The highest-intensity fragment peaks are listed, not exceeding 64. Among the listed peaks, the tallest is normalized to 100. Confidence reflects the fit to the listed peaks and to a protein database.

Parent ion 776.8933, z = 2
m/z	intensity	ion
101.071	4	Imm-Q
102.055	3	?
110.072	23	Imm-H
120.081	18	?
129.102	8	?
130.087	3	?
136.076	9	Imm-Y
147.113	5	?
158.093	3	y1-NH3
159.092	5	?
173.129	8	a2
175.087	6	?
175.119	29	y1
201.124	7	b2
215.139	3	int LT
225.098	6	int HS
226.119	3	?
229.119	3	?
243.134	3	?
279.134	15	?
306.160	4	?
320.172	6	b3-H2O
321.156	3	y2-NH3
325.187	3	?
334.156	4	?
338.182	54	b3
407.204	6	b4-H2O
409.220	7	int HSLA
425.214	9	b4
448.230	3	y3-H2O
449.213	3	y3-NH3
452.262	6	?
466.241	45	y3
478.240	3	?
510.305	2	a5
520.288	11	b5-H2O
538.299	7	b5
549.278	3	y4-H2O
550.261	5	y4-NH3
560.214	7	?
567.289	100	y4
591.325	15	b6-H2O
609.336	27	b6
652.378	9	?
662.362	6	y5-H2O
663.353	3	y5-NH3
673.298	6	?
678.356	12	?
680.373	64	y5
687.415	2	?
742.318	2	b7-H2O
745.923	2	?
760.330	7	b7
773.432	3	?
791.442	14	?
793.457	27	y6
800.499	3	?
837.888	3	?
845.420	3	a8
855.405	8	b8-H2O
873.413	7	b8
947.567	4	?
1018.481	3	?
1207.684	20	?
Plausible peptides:
* TVHSLAC(+47.98)LLTQYR (probable, 85%)
* something unlisted (unlikely, 15%)
Formula: C66H109N19O22S
Theoretical neutral mass: 1551.7715 Da
Matched intensity: 74%
Backbone bonds with an ion: 10 of 12
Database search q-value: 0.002
Protein match: Multifunctional protein CAD (Cad, B2RQC6)
Order taken from the database: T1-V2, Q11-Y12

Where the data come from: Organism(s): Mus musculus. Experimental condition: strain: T. gondii ME49 expressing GFP and luciferase; material: bone marrow-derived dendritic cells; treatment: Toxoplasma gondii infection; time: 2 h post-infection. The enzyme used for digestion was trypsin. Mass spectrometer: Q Exactive HF. Fragmentation method: HCD.